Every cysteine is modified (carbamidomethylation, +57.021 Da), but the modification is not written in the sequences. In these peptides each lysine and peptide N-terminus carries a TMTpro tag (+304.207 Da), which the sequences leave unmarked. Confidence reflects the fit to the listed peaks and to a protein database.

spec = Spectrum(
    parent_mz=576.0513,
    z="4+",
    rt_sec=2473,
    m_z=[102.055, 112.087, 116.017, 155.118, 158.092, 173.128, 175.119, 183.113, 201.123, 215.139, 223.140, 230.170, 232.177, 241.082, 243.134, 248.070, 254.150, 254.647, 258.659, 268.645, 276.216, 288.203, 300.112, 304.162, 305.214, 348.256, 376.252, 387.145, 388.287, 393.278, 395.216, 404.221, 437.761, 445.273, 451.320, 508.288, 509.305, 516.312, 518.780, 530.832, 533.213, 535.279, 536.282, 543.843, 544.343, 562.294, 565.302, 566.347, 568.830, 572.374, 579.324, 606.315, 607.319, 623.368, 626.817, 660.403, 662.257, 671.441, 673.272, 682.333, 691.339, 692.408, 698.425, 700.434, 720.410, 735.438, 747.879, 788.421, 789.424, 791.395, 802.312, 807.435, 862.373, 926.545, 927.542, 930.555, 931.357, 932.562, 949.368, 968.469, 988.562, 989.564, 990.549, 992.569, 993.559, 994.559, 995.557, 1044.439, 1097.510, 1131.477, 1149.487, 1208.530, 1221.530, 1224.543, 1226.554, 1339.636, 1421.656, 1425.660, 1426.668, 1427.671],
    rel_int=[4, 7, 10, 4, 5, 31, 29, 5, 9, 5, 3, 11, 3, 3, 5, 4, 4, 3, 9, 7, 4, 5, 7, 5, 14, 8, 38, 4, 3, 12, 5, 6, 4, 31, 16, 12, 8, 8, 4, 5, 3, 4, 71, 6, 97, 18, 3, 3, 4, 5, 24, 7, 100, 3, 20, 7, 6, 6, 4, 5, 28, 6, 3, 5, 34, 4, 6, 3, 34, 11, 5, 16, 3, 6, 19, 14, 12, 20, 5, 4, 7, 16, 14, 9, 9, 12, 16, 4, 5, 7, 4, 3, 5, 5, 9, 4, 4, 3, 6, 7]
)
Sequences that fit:
1) ACALSIEESCRPGDK, near certain
Elemental formula: C83[13C]14H163N23[15N]4O32S2; Theoretical neutral mass: 2300.1750 Da; Explained intensity: 43%; Bond coverage: 14 of 14; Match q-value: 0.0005; Observed mass: 2300.176 Da; Order not fixed by the main ion series: none
What each peak is: b3 at 607.319 | b2 at 536.282 | b1 at 376.252 | b5-H2O at 789.424 | b4 at 720.410 | y9 2+ at 691.339 | a3 at 579.324 | y8 2+ at 626.817 | y7 2+ at 562.294 | b5 at 807.435 | y1 at 451.320 | tag ion at 305.214 | a2 at 508.288 | b11 2+ at 791.395 | a1 at 348.256 | imm R-NH3 at 112.087 | a4 at 692.408 | y10 2+ at 747.879 | y9-H2O 2+ at 682.333 | imm E at 102.055 | y6 2+ at 518.780 | y3 at 623.368 | b10 at 1425.660 | y2 at 566.347 | internal ESCR at 533.213

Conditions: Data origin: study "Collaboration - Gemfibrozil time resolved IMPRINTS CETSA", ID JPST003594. The sample material stems from Homo sapiens. The sample: strain: PC3; fraction: 8. The enzyme used for digestion was trypsin. The instrument in this experiment was Q Exactive; ions were fragmented by HCD.